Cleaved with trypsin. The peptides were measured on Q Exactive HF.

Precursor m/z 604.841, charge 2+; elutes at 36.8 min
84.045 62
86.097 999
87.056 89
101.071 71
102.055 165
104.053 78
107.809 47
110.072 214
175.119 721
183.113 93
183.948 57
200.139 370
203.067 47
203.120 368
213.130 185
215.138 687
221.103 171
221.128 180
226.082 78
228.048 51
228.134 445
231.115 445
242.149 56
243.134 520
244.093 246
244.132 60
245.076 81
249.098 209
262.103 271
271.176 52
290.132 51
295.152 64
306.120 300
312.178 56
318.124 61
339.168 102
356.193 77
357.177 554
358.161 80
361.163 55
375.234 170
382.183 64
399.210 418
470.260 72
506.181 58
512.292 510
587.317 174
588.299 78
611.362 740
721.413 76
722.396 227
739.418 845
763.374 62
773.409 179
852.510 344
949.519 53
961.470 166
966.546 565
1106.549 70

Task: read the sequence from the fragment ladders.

Precursor: m/z 604.841; charge: 2+; neutral mass: 1207.667 Da.

y series, C-terminal residue first, counted from water plus a proton (19.018):
y1 175.119: +156.101 = R
y2 312.178: +137.059 = H
y3 399.210: +87.032 = S
y4 512.292: +113.082 = L/I
y5 611.362: +99.070 = V
y6 739.418: +128.056 = Q
y7 852.510: +113.092 = L/I
y8 966.546: +114.036 = N
From the last y ion up to MH+: 242.13 = a gap that may be E + L/I, or K + N (this step gives no order)

b series (read from the N-terminus; start 1.007, a proton):
b2 243.134: +242.127 = a gap that may be E + L/I, or K + N (this step gives no order)
b3 357.177: +114.043 = N
b4 470.260: +113.083 = L/I

Result: (242.127 Da)NLQVLSHR, incomplete where a mass is shown. Any L could be I.

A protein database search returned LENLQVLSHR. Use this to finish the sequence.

LE weighs 242.127, for the gap of 242.127.
The peptide's calculated mass is 1207.667 Da.

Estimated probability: 0.99
Interpreted peaks: {"175.119": "y1", "312.178": "y2", "399.210": "y3", "512.292": "y4", "611.362": "y5", "739.418": "y6", "852.510": "y7", "966.546": "y8", "243.134": "b2", "357.177": "b3", "470.260": "b4", "295.152": "y2-NH3", "382.183": "y3-NH3", "721.413": "y6-H2O", "722.396": "y6-NH3", "949.519": "y8-NH3", "339.168": "b3-H2O", "215.138": "a2", "200.139": "int NL-CO", "226.082": "int EN-H2O", "228.134": "int NL", "242.149": "int LQ", "244.093": "int EN", "356.193": "int NLQ", "84.045": "E-H2O immonium", "86.097": "L/I immonium", "87.056": "N immonium", "101.071": "Q immonium", "102.055": "E immonium", "110.072": "H immonium"}